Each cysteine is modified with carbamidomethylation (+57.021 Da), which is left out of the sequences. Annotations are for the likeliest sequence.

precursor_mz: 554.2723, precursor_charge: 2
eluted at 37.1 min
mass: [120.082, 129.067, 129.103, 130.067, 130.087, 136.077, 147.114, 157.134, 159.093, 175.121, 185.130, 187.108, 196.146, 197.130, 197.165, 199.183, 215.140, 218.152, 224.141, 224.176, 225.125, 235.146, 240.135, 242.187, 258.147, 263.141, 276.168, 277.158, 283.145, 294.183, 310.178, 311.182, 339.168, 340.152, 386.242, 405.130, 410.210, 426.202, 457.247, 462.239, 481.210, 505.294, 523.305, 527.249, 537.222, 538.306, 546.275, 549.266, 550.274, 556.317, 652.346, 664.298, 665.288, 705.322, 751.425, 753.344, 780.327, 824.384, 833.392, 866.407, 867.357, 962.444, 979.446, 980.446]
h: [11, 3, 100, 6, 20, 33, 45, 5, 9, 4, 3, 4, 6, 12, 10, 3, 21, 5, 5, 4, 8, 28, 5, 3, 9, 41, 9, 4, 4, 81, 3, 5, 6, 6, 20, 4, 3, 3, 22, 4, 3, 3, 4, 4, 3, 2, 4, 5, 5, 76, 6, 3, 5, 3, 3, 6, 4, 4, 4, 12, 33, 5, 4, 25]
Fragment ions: 147.114: y1 +K | 462.239: y3 +WE | 549.266: y4 +S | 664.298: y5 +D | 979.446: y8 +LSD | 242.187: b2 +KL | 129.103: y1-H2O | 130.087: y1-NH3 | 258.147: y2-H2O | 224.176: b2-H2O | 159.093: imm(W)
Candidates: {"KLSDDSWEK": "very likely"}
Mods: none
Mass error: +5.1 ppm
Explained intensity: 26%
Bond coverage: 6 of 8
Protein match: Ferritin (732949, Q1HQ02)
Taxon: Bombyx mori
Neutral mass: 1106.530 Da
Order taken from the database: S3-D4, W7-E8

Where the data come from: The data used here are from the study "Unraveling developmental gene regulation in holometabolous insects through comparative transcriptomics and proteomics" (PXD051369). Species: Bombyx mori. Conditions of this sample: material: whole animal; time: egg, freshly laid (white); stage: egg. Protein cleavage by trypsin. Setup: Orbitrap Exploris 480, HCD.